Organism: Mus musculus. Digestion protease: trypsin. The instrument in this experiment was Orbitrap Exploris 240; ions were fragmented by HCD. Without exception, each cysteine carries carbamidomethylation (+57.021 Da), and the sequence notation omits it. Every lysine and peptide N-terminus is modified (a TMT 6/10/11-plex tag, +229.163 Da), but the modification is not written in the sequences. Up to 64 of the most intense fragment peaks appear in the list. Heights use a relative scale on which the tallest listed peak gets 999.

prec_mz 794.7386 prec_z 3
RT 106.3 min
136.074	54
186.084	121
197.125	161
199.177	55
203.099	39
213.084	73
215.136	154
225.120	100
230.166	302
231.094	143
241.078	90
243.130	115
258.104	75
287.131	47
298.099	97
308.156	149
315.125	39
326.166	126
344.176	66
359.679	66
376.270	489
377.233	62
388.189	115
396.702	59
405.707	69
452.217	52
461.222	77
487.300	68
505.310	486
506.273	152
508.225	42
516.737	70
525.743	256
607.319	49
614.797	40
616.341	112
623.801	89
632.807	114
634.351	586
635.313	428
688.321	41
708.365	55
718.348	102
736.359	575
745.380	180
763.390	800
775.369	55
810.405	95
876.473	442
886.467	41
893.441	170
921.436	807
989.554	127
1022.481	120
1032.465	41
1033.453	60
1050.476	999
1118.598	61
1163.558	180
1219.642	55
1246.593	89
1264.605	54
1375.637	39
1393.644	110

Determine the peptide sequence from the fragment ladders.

From precursor m/z 794.7386 and charge 3+, the neutral mass comes to 2381.194 Da.

Beginning at water plus a proton (19.018), read the y ions from the C-terminus:
y1 376.270: +357.252 = K(+229.16)
y2 505.310: +129.040 = E
y3 634.351: +129.041 = E
y4 763.390: +129.039 = E
y5 876.473: +113.083 = L/I
y6 989.554: +113.081 = L/I
y7 1118.598: +129.044 = E
y8 1219.642: +101.044 = T
Difference between MH+ and the last y ion: 1162.56 = an unresolved gap

b series from the N-terminal end, starting value H+ (1.007):
b1 377.233: +376.226 = F with the terminal +229.16
b2 506.273: +129.040 = E
b3 635.313: +129.040 = E
b4 736.359: +101.046 = T
b6 921.436: +185.077 = a gap consistent with A + N, or G + Q
b7 1050.476: +129.040 = E
b8 1163.558: +113.082 = L/I
b9 1264.605: +101.047 = T
b10 1393.644: +129.039 = E

Together the steps give FEET(185.077 Da)ELTELLEEEK, with each open stretch written as its mass. I and L are not distinguished.

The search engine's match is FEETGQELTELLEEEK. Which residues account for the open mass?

185.077 Da is GQ, whose residues add up to 185.080.
Whole peptide: calculated 2381.226 Da, measured 2381.194.

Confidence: high
Annotated peaks: 1050.476 b7, 921.436 b6, 763.390 y4, 634.351 y3, 736.359 b4, 376.270 y1, 505.310 y2, 876.473 y5, 635.313 b3, 230.166 tag ion, 1163.558 b8, 745.380 y4-H2O, 893.441 a6, 197.125 int(LT-H2O), 215.136 int(LT), 506.273 b2, 231.094 int(ET), 989.554 y6, 326.166 int(ELT-H2O), 186.084 int(GQ), 1022.481 a7, 243.130 int(EL), 616.341 y3-H2O, 1393.644 b10, 718.348 b4-H2O, 225.120 int(EL-H2O), 1246.593 b9-H2O, 258.104 int(QE), 213.084 int(ET-H2O), 487.300 y2-H2O, 344.176 int(ELT), 377.233 b1, 1118.598 y7, 1033.453 b7-NH3, 775.369 b5-H2O, 1219.642 y8, 708.365 a4, 1264.605 b9, 607.319 a3, 287.131 int(TGQ), 1032.465 b7-H2O, 1375.637 b10-H2O, 315.125 int(GQE), 203.099 int(ET-CO)